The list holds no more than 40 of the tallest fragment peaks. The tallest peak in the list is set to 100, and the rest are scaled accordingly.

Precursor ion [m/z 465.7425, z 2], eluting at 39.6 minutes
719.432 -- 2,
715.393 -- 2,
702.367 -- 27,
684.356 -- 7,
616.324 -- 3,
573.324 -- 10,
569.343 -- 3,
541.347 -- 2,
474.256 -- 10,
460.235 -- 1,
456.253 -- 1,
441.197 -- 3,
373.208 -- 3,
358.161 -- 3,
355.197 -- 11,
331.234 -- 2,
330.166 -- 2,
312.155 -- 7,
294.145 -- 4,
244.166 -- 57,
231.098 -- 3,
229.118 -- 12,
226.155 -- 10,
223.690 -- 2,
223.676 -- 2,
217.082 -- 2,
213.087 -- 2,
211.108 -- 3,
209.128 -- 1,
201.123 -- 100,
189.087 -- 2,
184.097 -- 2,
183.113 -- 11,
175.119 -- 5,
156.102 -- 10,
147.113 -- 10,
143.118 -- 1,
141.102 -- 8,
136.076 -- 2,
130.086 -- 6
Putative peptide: DIEVTEPK 99%
Modified residues: none; Molecular formula: C40H67N9O16; Calculated mass: 929.4706 Da; Matched intensity: 78%; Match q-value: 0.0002; Source protein: 26S proteasome non-ATPase regulatory subunit 2 homolog (KK1_014221, A0A151SVH8); Organism: Cajanus cajan; Residues whose order the peaks leave open: D1-I2
Peak assignments:
130.09 y1-NH3
147.11 y1
201.12 a2
211.11 b2-H2O
213.09 internal TE-H2O
226.16 y2-H2O
229.12 b2
231.10 internal TE
244.17 y2
330.17 a3
355.20 y3-H2O
358.16 b3
373.21 y3
474.26 y4
573.32 y5
684.36 y6-H2O
702.37 y6

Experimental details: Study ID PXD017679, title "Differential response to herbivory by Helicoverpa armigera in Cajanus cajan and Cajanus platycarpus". Sample: Cajanus cajan. Sample conditions: material: leaf. The enzyme used for digestion was trypsin. Run on Q Exactive HF.